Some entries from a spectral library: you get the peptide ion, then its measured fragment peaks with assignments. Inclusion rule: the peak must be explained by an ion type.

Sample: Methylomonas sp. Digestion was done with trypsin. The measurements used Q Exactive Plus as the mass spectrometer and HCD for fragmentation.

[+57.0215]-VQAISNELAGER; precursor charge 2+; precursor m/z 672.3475
101.07 <9> (imm. Q)
102.06 <5> (imm. E)
129.10 <100> (a1)
158.09 <3> (y1-17)
175.12 <15> (y1)
184.07 <4> (internal SN-18)
200.10 <3> (internal QA)
201.12 <4> (internal IS)
202.08 <8> (internal SN)
257.16 <4> (a2)
285.16 <31> (b2)
331.12 <9> (internal SNE)
339.17 <3> (b3-17)
356.19 <23> (b3)
361.18 <4> (y3)
432.22 <5> (y4)
545.30 <8> (y5)
585.30 <3> (y11-18(2+))
674.34 <3> (y6)
788.39 <7> (y7)
875.42 <33> (y8)
988.51 <22> (y9)
1042.52 <3> (y10-17)
1059.54 <48> (y10)
1170.58 <9> (y11-17)
1187.60 <9> (y11)
Match confidence: 85%

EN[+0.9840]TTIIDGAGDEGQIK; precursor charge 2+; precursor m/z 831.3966
102.06 <9> (a1)
129.10 <20> (y1-18)
130.09 <9> (y1-17)
147.11 <17> (y1)
186.09 <10> (internal GQ)
187.14 <11> (internal TI-28)
215.14 <12> (internal TI)
217.08 <11> (a2)
227.07 <15> (b2-18)
244.09 <12> (internal DGA)
245.08 <29> (b2)
260.20 <15> (y2)
328.11 <29> (b3-18)
346.12 <10> (b3)
429.16 <79> (b4-18)
445.28 <44> (y4)
447.17 <17> (b4)
532.26 <12> (a5)
542.25 <27> (b5-18)
560.25 <10> (b5)
574.32 <44> (y5)
689.34 <10> (y6)
746.37 <36> (y7)
817.40 <14> (y8)
874.43 <83> (y9)
989.45 <86> (y10)
1102.54 <100> (y11)
1215.62 <20> (y12)
Match confidence: 95%

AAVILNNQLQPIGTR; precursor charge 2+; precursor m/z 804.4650
101.07 <4> (imm. Q)
115.09 <5> (a2)
143.08 <18> (b2)
143.12 <3> (internal AV-28)
158.09 <4> (y1-17)
171.11 <4> (internal AV)
175.12 <17> (y1)
185.16 <9> (internal VI-28)
199.18 <5> (internal IL-28)
211.14 <3> (internal PI)
213.16 <6> (internal VI)
214.15 <7> (a3)
227.18 <5> (internal IL)
228.13 <4> (internal LN)
242.15 <96> (b3)
243.11 <5> (internal NQ)
272.16 <3> (internal IGT)
276.17 <3> (y2)
284.20 <5> (internal AVI)
316.16 <5> (y3-17)
327.24 <18> (a4)
333.19 <28> (y3)
355.23 <29> (b4)
356.19 <4> (internal NQL)
357.15 <6> (internal NNQ)
440.33 <3> (a5)
446.27 <3> (y4)
468.32 <4> (b5)
470.24 <8> (internal LNNQ)
526.30 <10> (y5-17)
543.33 <100> (y5)
653.37 <5> (y6-18)
654.36 <8> (y6-17)
671.38 <28> (y6)
679.38 <4> (b7-17)
696.41 <3> (b7)
784.47 <31> (y7)
807.44 <5> (b8-17)
895.50 <3> (y8-17)
912.53 <14> (y8)
1009.54 <5> (y9-17)
1026.57 <25> (y9)
1123.59 <11> (y10-17)
1140.61 <56> (y10)
1236.67 <10> (y11-17)
1253.70 <40> (y11)
1366.78 <9> (y12)
Match confidence: 99%